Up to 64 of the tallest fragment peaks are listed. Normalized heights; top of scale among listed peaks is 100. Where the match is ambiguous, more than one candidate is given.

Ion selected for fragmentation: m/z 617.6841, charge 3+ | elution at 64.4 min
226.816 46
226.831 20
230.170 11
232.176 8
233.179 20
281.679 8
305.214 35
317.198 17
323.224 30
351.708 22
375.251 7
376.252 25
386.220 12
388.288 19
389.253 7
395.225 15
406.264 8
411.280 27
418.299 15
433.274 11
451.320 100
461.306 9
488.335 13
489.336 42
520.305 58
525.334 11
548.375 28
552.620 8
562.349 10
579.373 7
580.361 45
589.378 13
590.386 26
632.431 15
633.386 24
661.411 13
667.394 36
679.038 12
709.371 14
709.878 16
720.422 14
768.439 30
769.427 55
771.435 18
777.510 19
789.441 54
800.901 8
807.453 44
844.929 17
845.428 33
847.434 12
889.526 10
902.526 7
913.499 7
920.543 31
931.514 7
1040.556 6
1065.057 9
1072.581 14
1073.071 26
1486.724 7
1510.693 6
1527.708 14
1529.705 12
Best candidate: (+304.21)-TNLSSLYTSEK(+304.21) [very high]
Molecular formula: C69[13C]14H137N15[15N]4O27; From protein: Fimbrial protein pilA (pilA, Q6MNG6); Location: 49-59; Precursor neutral mass: 1850.030 Da; Order not fixed by the main ion series: none
Peaks accounted for: y2-18(2+) 281.68 | intact tag 305.21 | b1 406.26 | y1 451.32 | b2 520.31 | y2-18 562.35 | y2 580.36 | b3 633.39 | y3 667.39 | b4 720.42 | y4 768.44 | b5-18 789.44 | b5 807.45 | b6-18 902.53 | y5-18 913.50 | b6 920.54 | y5 931.51

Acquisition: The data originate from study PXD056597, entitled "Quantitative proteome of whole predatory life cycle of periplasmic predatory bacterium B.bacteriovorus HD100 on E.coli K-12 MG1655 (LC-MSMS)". Sample organism: Bdellovibrio bacteriovorus HD100. The sample: strain: HD100 and K-12 MG1655; material: cell pellet; genotype: wild type; medium: Ca/HEPES buffer. The digest was prepared with trypsin. For these measurements the instrument was Orbitrap Fusion Lumos.